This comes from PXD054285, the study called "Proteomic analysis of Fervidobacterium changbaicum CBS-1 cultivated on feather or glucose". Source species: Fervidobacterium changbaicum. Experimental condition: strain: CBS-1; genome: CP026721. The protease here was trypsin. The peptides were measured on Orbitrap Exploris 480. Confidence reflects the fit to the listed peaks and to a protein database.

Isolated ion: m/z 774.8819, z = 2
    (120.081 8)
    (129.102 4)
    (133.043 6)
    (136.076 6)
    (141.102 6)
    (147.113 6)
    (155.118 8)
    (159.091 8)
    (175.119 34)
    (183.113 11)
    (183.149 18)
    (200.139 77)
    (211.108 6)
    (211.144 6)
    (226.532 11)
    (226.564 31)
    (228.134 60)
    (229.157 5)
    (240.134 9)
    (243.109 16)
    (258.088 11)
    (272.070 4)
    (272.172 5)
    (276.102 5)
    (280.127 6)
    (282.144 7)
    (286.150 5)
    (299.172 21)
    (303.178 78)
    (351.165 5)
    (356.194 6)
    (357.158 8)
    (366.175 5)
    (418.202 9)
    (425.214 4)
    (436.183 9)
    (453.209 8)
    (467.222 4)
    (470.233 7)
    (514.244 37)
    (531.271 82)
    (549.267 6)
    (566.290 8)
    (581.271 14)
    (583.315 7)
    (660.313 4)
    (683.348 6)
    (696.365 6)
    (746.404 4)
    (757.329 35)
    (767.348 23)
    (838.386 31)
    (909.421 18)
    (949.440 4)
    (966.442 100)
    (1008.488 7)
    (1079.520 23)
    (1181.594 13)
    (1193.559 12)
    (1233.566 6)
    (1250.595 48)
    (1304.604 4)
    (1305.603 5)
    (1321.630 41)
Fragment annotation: y1 +R at 175.12; y2 +Q at 303.18; y3 +D at 418.20; y4 +Y at 581.27; y5 +W at 767.35; y6 +A at 838.39; y7 +A at 909.42; y8 +G at 966.44; y9 +L at 1079.52; y10 +N at 1193.56; y11 +G at 1250.60; y12 +A at 1321.63; b2 +NL at 228.13; b3 +A at 299.17; b4 +G at 356.19; b5 +N at 470.23; b6 +L at 583.32; y2-NH3 at 286.15; y11-NH3 at 1233.57; y12-NH3 at 1304.60; b2-NH3 at 211.11; b3-NH3 at 282.14; b5-NH3 at 453.21; b6-NH3 at 566.29; a2 at 200.14; internal AGN at 243.11; immonium Y at 136.08; immonium W at 159.09; y12-NH3 M+1 at 1305.60
Candidate sequences:
1. NLAGNLGAAWYDQR 99%
Mass error: +0.7 ppm
Matched intensity: 63%
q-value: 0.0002
Taxon: Fervidobacterium changbaicum
Residues whose order the peaks leave open: N1-L2